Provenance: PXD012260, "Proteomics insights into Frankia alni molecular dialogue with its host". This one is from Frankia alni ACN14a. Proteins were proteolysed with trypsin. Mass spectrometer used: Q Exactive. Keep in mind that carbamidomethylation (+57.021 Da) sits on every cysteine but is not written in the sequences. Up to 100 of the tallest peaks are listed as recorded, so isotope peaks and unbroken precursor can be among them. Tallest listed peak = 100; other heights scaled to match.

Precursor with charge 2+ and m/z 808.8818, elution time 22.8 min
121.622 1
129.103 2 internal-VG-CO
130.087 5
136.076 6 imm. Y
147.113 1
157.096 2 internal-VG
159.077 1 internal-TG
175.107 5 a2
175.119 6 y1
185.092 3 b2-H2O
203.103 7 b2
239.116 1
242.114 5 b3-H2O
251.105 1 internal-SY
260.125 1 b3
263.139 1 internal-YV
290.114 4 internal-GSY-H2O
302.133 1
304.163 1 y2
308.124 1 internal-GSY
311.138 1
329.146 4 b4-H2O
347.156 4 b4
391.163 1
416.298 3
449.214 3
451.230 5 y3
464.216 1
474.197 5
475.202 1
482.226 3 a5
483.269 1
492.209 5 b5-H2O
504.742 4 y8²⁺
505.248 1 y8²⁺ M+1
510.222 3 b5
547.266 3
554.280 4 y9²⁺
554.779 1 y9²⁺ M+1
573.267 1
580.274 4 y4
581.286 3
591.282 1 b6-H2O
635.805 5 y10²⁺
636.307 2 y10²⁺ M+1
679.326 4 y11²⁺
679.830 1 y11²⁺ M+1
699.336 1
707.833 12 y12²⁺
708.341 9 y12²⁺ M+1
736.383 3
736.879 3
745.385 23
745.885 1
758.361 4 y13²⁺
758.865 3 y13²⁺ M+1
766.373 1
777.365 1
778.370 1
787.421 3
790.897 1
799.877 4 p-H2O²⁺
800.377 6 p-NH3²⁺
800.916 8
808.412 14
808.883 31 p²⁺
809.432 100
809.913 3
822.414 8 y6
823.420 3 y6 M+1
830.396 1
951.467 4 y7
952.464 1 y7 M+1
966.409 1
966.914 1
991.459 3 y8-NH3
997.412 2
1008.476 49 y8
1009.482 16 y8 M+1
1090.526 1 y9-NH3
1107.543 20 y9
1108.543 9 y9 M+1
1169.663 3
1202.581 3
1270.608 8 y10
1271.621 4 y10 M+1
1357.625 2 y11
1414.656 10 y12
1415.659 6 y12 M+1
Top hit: TTGSYVGENKEFER
Chance of being right: 99%
Molecular formula: C69H105N19O26; Theoretical neutral mass: 1615.7478 Da; Mass error: +0.8 ppm; Matched intensity: 60%; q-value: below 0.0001; Source protein: Succinyl-CoA:3-ketoacid-coenzyme A transferase subunit A (Succinyl CoA:3-oxoacid CoA-transferase) (OXCT A) (scoA, Q0RL13); Neutral mass: 1615.749 Da